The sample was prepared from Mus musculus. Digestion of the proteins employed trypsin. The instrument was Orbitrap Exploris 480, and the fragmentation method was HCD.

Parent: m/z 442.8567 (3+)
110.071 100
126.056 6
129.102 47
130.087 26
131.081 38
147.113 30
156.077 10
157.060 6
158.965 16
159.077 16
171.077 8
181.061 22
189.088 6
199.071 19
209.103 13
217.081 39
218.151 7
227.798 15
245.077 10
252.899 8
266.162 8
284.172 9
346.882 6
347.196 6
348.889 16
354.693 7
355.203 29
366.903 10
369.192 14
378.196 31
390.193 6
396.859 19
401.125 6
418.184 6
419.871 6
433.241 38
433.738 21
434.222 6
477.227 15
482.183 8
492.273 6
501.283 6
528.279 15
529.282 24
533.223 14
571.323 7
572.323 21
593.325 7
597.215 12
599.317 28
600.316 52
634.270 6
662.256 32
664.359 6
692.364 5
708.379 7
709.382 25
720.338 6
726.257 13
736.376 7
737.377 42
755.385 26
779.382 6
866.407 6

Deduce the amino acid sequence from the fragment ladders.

Charge 3+ and m/z 442.8567 put the neutral mass of the precursor at 1325.548 Da.

The y-ion series, read from the C-terminus, with a start of 19.018 (water plus a proton):
y1 147.113: +128.095 = K
y2 218.151: +71.038 = A
y3 355.203: +137.052 = H
y4 492.273: +137.070 = H
y5 593.325: +101.052 = T
y6 664.359: +71.034 = A
y7 779.382: +115.023 = D
y8 866.407: +87.025 = S
Taking the last y ion from MH+ leaves 460.15 = an unassigned stretch

These singly charged ions give only part of the sequence: {460.15}SDATHHAK.

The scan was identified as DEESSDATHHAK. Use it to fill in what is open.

- DEES: calculated 460.144, observed 460.15
Total: 1325.548 Da calculated, 1325.548 Da from the precursor.

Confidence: very strong, 99%
Marked peaks: 110.071: imm. H; 129.102: y1-H2O; 130.087: y1-NH3; 147.113: y1; 217.081: a2; 218.151: y2; 245.077: b2; 355.203: y3; 390.193: y7^2+; 477.227: y9^2+; 492.273: y4; 593.325: y5; 664.359: y6; 779.382: y7; 866.407: y8